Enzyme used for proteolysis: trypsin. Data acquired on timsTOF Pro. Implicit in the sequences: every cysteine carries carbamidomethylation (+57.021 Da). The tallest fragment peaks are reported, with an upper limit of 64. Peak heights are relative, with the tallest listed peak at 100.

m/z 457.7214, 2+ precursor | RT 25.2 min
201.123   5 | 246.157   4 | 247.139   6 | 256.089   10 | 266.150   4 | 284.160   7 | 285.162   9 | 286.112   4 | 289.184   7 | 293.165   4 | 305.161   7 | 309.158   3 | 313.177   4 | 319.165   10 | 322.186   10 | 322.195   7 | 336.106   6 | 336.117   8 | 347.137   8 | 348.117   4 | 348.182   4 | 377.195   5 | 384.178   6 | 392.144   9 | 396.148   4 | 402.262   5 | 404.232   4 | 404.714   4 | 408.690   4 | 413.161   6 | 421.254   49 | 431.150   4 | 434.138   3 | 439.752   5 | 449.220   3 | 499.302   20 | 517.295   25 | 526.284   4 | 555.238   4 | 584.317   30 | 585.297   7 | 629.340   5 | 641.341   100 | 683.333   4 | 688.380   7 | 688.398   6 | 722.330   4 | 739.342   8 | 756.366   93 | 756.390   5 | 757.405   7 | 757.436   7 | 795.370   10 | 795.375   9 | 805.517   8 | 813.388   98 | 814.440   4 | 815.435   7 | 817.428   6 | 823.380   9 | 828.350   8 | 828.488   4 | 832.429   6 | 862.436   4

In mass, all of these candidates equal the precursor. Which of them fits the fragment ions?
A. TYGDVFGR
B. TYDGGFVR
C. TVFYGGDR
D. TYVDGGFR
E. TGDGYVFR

E, sequence TGDGYVFR.

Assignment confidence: 0.99
Marked peaks: 641.341 y(5); 813.388 y(7); 756.366 y(6); 421.254 y(3); 584.317 y(4); 256.089 b(3)-H2O; 322.186 y(2); 795.375 y(7)-H2O; 336.117 int(DGY); 739.342 y(6)-NH3; 305.161 y(2)-NH3; 404.232 y(3)-NH3